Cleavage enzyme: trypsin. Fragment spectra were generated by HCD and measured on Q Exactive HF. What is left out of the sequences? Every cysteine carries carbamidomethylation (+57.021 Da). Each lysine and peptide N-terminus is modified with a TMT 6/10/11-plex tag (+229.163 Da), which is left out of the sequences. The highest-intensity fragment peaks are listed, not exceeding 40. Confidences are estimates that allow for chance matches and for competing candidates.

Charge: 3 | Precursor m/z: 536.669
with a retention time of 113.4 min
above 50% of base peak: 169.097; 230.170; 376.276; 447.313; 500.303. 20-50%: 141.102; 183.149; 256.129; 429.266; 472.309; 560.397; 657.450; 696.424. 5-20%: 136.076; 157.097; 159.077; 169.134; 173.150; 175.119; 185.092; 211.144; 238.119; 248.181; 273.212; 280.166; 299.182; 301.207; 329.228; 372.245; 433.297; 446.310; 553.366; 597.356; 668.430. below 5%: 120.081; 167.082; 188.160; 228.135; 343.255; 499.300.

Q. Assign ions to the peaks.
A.
mz,ion
141.102,internal-AP-CO
157.097,internal-SP-CO
159.077,internal-AS
167.082,internal-SP-H2O
169.097,internal-AP
183.149,internal-PL-CO
185.092,internal-SP
211.144,internal-PL
230.170,tag ion
238.119,internal-PAS-H2O
256.129,internal-PAS
273.212,a1
301.207,b1
329.228,y4^2
372.245,b2
376.276,y1
429.266,b3
447.313,y2
472.309,a4
500.303,b4
560.397,y3
597.356,b5
657.450,y4
668.430,a6
696.424,b6

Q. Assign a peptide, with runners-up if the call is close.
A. AAGAPVPASPLAK (0.99)

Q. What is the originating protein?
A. Dihydrolipoamide acetyltransferase component of pyruvate dehydrogenase complex (EMIHUDRAFT_62303, R1BC38), residues 166 to 178 (other genes whose proteins hold it: 1).